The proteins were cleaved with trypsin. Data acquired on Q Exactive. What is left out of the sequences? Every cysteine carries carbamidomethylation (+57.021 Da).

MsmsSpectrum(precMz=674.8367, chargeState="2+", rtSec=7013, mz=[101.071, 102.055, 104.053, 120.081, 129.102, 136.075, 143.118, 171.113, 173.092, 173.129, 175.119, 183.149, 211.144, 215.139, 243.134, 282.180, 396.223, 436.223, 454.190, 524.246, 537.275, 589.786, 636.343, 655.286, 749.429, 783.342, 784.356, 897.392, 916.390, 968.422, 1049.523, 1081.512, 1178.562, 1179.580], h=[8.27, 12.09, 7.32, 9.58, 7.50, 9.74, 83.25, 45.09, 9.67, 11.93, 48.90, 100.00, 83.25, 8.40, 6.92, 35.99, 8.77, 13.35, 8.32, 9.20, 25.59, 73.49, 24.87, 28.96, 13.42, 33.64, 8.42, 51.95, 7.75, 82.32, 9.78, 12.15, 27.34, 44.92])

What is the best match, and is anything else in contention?
AVPLANGAMSFDR, 99%

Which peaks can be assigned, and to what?
175.119 [y1]; 524.246 [y4]; 655.286 [y5]; 783.342 [y7]; 897.392 [y8]; 968.422 [y9]; 1081.512 [y10]; 1178.562 [y11]; 589.786 [y11++]; 171.113 [b2]; 143.118 [a2]; 183.149 [PL-CO internal]; 211.144 [PL internal]; 282.180 [PLA internal]; 396.223 [PLAN internal]; 104.053 [imm M]; 120.081 [imm F]

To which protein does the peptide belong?
Uncharacterized protein (THAPSDRAFT_20812, B8BQT6, Thalassiosira pseudonana), residues 35 to 47.

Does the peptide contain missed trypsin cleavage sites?
Missed cleavages: none.

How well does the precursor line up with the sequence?
The expected m/z is 674.8375, making the error -1.2 ppm.

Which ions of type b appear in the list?
b2.